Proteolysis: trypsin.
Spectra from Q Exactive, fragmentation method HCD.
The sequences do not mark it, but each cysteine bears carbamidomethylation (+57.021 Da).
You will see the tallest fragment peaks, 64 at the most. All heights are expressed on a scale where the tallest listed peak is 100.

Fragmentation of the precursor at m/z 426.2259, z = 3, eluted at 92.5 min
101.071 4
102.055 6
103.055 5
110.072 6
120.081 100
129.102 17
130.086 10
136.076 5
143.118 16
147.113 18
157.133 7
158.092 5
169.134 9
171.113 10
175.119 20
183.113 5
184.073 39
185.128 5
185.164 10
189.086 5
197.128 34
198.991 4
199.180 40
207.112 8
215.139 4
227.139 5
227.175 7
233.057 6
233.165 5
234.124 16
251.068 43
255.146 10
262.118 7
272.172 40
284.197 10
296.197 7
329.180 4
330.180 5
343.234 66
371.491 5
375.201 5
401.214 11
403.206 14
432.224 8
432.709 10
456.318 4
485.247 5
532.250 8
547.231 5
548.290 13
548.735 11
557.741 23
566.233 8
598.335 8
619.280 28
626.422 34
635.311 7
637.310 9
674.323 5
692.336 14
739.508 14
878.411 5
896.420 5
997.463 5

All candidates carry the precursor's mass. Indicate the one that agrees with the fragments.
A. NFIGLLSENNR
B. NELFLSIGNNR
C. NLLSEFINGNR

A.

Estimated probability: 0.99
Ion assignments: 175.119 -> y1+, 403.206 -> y3+, 532.250 -> y4+, 619.280 -> y5+, 262.118 -> b2+, 375.201 -> b3+, 432.224 -> b4+, 158.092 -> y1-NH3+, 234.124 -> a2+, 284.197 -> internal-IGL, 102.055 -> imm(E), 120.081 -> imm(F)